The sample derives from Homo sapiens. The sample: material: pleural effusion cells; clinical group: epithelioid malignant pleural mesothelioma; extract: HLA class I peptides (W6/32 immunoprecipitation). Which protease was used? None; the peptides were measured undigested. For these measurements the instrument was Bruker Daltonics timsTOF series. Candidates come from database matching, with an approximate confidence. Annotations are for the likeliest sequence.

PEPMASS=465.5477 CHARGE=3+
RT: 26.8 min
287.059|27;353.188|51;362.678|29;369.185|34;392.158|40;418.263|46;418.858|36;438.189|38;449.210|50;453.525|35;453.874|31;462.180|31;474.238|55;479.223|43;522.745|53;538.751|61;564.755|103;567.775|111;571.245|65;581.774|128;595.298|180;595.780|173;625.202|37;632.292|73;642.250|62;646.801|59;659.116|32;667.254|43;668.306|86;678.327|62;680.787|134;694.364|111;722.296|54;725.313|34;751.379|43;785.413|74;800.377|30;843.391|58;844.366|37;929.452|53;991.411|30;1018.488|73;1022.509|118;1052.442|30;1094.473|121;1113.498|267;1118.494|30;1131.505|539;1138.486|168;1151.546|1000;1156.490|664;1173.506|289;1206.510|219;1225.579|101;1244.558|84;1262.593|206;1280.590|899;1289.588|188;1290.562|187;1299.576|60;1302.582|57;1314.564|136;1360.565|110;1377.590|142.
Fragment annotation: 392.16: b7-NH3 2+, 567.78: y9-NH3 2+, 595.30: y4, 595.78: b10 2+, 632.29: y10-NH3 2+, 694.36: y5, 751.38: y6, 1022.51: y8, 1151.55: y9, 1173.51: b10-NH3, 1262.59: y10-H2O, 1280.59: y10
Likeliest peptide: NEERDGVRFSW
Probability correct: 99%
Mods: none; Chemical formula: C60H87N19O20; Share of listed intensity explained: 39%; Cleavages seen: 7 of 10; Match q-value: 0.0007; Observed mass: 1393.621 Da; Residues the ladder does not order: R4-D5, R8-S10